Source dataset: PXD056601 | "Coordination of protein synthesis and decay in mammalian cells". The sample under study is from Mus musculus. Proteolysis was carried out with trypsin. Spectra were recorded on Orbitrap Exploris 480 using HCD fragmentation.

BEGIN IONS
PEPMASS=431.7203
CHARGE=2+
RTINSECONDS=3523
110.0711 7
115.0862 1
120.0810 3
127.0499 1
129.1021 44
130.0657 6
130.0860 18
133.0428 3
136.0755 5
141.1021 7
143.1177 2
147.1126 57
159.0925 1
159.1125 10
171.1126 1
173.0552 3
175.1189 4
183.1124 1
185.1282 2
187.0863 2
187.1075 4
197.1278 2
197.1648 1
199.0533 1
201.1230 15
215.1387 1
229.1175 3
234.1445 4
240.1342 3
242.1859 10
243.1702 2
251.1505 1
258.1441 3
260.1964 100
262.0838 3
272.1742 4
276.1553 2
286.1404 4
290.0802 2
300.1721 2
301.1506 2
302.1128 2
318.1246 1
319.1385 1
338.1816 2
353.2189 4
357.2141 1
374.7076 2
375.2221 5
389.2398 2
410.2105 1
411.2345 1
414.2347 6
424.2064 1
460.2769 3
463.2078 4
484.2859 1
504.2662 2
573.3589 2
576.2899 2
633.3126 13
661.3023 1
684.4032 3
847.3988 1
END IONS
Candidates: {"C(cam)EIALEK": "almost certain"}
Precursor error: -0.6 ppm; Backbone bonds with an ion: 5 of 6; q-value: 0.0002; Observed mass: 861.426 Da
Peak labels:
147.1126  y1
276.1553  y2
389.2398  y3
460.2769  y4
573.3589  y5
290.0802  b2
129.1021  y1-H2O
130.0860  y1-NH3
258.1441  y2-H2O
133.0428  a1
262.0838  a2